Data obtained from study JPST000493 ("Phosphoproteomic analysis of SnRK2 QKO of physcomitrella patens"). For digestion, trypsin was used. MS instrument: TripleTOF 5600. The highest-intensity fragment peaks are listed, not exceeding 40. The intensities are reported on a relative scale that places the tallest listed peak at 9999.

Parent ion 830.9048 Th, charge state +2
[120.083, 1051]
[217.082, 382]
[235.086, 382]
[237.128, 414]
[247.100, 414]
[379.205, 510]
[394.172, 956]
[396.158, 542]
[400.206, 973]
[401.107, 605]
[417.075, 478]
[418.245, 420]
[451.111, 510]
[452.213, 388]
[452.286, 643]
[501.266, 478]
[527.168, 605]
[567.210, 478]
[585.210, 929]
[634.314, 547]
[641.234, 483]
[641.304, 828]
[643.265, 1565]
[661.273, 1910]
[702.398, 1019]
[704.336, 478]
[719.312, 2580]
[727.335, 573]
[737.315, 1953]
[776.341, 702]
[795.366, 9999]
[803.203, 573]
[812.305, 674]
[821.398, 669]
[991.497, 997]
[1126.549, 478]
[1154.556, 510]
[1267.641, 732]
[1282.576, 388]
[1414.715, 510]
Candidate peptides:
* VHAAPGGGSSLGYLFGGN, highly likely, 90%
Modified residues: none
Calculated mass: 1659.8005 Da
Mass error: -3.3 ppm
Share of listed intensity explained: 19%
Bonds covered: 7 of 17
Stretches of unproven order: V1-A4, P5-S10, G16-N18
Marked peaks: immonium F = 120.083; y3 = 247.100; b4 = 379.205; y4 = 394.172; b14^2+ = 634.314; y7 = 727.335; b10 = 821.398; b12 = 991.497; b13 = 1154.556; b14 = 1267.641; b15 = 1414.715